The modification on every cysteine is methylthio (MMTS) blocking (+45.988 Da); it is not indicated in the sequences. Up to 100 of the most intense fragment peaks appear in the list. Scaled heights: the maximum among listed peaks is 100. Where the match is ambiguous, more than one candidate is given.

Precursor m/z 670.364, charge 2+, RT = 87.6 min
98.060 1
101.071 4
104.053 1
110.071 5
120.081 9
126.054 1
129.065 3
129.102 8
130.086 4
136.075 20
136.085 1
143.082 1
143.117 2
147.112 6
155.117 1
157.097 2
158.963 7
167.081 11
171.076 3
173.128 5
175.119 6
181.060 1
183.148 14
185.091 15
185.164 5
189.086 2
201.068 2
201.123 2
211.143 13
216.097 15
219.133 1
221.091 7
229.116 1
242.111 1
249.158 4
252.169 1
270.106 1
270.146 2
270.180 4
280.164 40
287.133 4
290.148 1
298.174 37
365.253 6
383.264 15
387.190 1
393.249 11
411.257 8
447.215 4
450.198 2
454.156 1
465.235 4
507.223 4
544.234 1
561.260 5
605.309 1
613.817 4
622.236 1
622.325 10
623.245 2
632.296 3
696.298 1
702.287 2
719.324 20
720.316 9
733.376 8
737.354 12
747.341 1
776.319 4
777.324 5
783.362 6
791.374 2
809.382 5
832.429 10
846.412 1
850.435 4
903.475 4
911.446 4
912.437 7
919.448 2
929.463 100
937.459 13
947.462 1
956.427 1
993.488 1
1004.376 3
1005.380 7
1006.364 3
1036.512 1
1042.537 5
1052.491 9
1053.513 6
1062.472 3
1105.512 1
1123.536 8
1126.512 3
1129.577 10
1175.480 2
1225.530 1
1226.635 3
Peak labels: 147.112 y1 | 447.215 y4 | 561.260 y5 | 632.296 y6 | 719.324 y7 | 929.463 y9 | 465.235 y9++ | 1042.537 y10 | 1129.577 y11 | 1226.635 y12 | 613.817 y12++ | 211.143 b2 | 298.174 b3 | 411.257 b4 | 129.102 y1-H2O | 130.086 y1-NH3 | 544.234 y5-NH3 | 911.446 y9-H2O | 912.437 y9-NH3 | 605.309 y12-NH3++ | 280.164 b3-H2O | 393.249 b4-H2O | 183.148 a2 | 270.180 a3 | 383.264 a4 | 157.097 PS-CO internal | 167.081 PS-H2O internal | 173.128 SI-CO internal | 185.091 PS internal | 201.123 SI internal | 101.071 immonium Q
Proposed peptides:
  IPSIPISANQGDK: 0.99
PTMs: none | Molecular formula: C58H98N16O20 | Calculated monoisotopic mass: 1338.7143 Da | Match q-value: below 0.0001 | Measured neutral mass: 1338.713 Da | Stretches of unproven order: P5-I6, Q10-D12

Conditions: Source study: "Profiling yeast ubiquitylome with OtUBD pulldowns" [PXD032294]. The sample was prepared from Saccharomyces cerevisiae. Sample details: material: whole cell lysate, affinity pulldown eluate; medium: YPD; time: mid-exponential phase. The protease used was trypsin. For these measurements the instrument was Q Exactive.